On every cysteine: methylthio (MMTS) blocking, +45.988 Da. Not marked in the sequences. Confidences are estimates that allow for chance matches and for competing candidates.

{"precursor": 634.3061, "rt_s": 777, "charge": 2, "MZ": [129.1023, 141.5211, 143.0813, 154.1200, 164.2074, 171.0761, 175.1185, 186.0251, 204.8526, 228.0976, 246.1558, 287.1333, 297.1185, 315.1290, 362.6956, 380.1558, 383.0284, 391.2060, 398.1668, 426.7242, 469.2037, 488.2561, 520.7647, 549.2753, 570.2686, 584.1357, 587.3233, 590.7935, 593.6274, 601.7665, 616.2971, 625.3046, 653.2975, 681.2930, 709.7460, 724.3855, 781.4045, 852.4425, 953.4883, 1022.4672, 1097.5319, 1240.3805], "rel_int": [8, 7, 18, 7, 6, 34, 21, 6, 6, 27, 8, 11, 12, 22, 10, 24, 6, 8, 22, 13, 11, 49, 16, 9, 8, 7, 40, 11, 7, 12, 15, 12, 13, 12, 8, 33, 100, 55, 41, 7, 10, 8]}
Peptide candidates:
1. (+26.02)-SGGSTAGHVNQAR, medium
Measured neutral mass: 1266.598 Da
Fragment assignments: 175.1185 is y1, 246.1558 is y2, 488.2561 is y4, 587.3233 is y5, 724.3855 is y6, 362.6956 is y6(2+), 781.4045 is y7, 391.2060 is y7(2+), 852.4425 is y8, 426.7242 is y8(2+), 953.4883 is y9, 520.7647 is y10(2+), 549.2753 is y11(2+), 171.0761 is b2, 228.0976 is b3, 315.1290 is b4, 681.2930 is b8, 1022.4672 is b11, 297.1185 is b4-H2O, 398.1668 is b5-H2O, 469.2037 is b6-H2O, 143.0813 is a2, 287.1333 is a4, 653.2975 is a8, 625.3046 is prec-H2O(2+)

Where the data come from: Material from Marchantia polymorpha was analysed. For digestion, trypsin was used. Instrument: Orbitrap Exploris 480, HCD.